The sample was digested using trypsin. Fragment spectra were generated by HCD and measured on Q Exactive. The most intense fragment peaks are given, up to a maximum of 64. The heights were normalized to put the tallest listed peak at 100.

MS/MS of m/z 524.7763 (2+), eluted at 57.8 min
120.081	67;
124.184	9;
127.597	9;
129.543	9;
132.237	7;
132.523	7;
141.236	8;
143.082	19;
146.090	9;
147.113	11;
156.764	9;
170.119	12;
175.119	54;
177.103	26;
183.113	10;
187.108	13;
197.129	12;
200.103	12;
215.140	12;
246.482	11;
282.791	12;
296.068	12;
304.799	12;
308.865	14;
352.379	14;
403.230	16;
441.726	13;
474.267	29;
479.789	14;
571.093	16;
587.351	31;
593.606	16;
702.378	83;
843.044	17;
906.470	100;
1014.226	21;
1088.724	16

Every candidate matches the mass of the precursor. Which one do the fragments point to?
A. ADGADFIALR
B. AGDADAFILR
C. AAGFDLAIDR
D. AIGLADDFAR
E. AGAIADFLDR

Best fit: C
How many b and y ions match? 2 for A, 2 for B, 8 for C, 1 for D and 3 for E.

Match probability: 99%
Explained peaks: 175.119 is y1, 403.230 is y3, 474.267 is y4, 587.351 is y5, 702.378 is y6, 906.470 is y8, 143.082 is b2, 200.103 is b3, 120.081 is imm. F